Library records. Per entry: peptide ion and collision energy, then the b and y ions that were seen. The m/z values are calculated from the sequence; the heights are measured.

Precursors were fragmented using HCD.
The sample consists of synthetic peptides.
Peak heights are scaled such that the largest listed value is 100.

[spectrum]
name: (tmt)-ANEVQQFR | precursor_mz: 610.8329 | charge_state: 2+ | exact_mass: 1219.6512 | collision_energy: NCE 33
MZ         Height (%) annotation
175.119    92         y1
301.207    33         b1
322.187    38         y2
415.250    16         b2
450.246    18         y3
544.293    96         b3
578.305    17         y4
643.361    100        b4
677.373    50         y5
771.420    86         b5
806.416    17         y6
899.478    79         b6
920.458    45         y7
1046.547   43         b7

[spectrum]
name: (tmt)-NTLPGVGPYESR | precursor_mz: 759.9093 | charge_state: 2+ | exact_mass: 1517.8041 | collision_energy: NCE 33
MZ         Height (%) annotation
175.119    29         y1
262.151    80         y2
344.213    51         b1
391.194    3          y3
445.261    98         b2
481.241    1          y9++
558.345    100        b3
651.310    7          y5
655.398    2          b4
708.331    17         y6
712.419    19         b5
807.400    4          y7
811.488    26         b6
864.421    9          y8
868.509    20         b7
961.474    90         y9
1074.558   12         y10
1128.625   2          b9
1175.605   11         y11
1257.668   6          b10
1344.700   4          b11

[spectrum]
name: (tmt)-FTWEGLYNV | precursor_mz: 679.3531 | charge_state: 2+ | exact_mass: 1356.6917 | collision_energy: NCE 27
MZ         Height (%) annotation
118.086    3          y1
232.129    42         y2
395.193    12         y3
664.366    7          b3
793.408    24         b4
850.430    63         b5
963.514    100        b6
1126.577   48         b7
1240.620   6          b8

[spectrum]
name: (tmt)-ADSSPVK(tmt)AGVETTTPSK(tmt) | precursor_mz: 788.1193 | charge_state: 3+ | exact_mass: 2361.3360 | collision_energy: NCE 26
MZ         Height (%) annotation
280.684    3          y3++
301.207    13         b1
331.208    2          y4++
376.276    11         y1
416.234    53         b2
463.308    3          y2
503.266    7          b3
560.361    100        y3
572.342    32         b7++
590.298    14         b4
607.861    41         b8++
636.372    18         b9++
661.408    31         y4
685.906    57         b10++
750.427    64         b11++
762.456    24         y5
800.951    33         b12++
851.475    35         b13++
863.504    29         y6
887.030    19         y13++
901.999    61         b14++
930.546    6          y14++
974.062    38         y15++
992.546    23         y7
994.041    5          b16++
1031.575   11         y16++
1091.615   3          y8
1148.636   9          y9
1219.673   9          y10

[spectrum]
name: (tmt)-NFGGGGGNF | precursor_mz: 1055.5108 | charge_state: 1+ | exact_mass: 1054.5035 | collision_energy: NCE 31
MZ         Height (%) annotation
280.129    1          y2
344.213    100        b1
491.282    63         b2
508.215    2          y6
548.303    48         b3
565.237    3          y7
605.324    35         b4
662.346    30         b5
712.305    6          y8
719.367    26         b6
776.389    23         b7
890.432    37         b8

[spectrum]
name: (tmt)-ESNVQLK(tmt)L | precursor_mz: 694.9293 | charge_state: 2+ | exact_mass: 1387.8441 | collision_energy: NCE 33
MZ         Height (%) annotation
359.213    41         b1
446.245    13         b2
489.360    33         y2
560.288    20         b3
602.444    22         y3
629.382    100        b7++
659.356    27         b4
730.502    28         y4
787.415    26         b5
829.571    10         y5
900.499    17         b6
943.614    8          y6
1030.646   25         y7

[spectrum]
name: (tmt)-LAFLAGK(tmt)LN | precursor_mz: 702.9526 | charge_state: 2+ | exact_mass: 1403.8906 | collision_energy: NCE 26
MZ         Height (%) annotation
133.061    19         y1
246.145    18         y2
343.254    30         b1
414.291    32         b2
561.360    26         b3
580.384    36         b7++
636.926    100        b8++
660.424    26         y4
674.444    32         b4
731.461    35         y5
745.481    23         b5
844.545    29         y6
991.614    36         y7
1062.651   48         y8

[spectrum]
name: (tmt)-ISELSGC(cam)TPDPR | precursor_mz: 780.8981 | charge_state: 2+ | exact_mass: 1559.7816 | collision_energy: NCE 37
MZ         Height (%) annotation
175.119    15         y1
272.172    100        y2
343.254    6          b1
430.286    3          b2
559.329    12         b3
672.413    7          b4
759.445    5          b5
816.466    3          b6
976.497    4          b7
1077.545   3          b8
1218.542   1          y11
1289.625   12         b10

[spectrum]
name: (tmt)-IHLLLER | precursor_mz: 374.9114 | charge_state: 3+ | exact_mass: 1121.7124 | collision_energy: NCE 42
MZ         Height (%) annotation
175.119    54         y1
240.660    10         b2++
297.202    1          b3++
304.162    11         y2
343.254    100        b1
417.246    23         y3
480.313    36         b2
530.330    18         y4
593.397    2          b3
643.414    3          y5

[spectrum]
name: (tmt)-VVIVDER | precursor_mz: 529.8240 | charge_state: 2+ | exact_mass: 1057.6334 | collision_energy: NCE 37
MZ         Height (%) annotation
175.119    33         y1
304.162    100        y2
329.239    24         b1
419.188    2          y3
428.307    30         b2
518.257    2          y4
541.391    29         b3
631.341    3          y5
640.460    13         b4
730.409    11         y6
755.486    59         b5
884.529    7          b6

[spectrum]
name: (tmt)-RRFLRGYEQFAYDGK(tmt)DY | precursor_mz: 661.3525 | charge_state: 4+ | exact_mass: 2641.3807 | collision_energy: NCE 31
MZ         Height (%) annotation
182.081    18         y1
297.108    14         y2
436.589    14         b8+++
479.276    41         b9+++
495.243    9          y6++
528.298    59         b10+++
551.977    100        b11+++
606.332    32         b12+++
644.674    64         b13+++
654.366    23         y3
663.681    9          b14+++
711.387    59         y4
718.410    23         b9++
782.767    14         b15+++
791.944    23         b10++
821.110    9          b16+++
826.414    59         y5
827.462    50         b11++
989.478    27         y6
1060.515   9          y7

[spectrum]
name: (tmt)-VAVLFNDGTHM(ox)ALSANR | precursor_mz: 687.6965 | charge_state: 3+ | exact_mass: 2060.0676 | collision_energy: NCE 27
MZ         Height (%) annotation
447.231    33         y4
458.227    67         y8++
499.344    17         b3
537.261    100        y10++
560.315    17         y5
612.428    33         b4
631.352    50         y6
642.351    50         b10++
715.869    33         b11++
778.388    17         y7
988.567    33         b7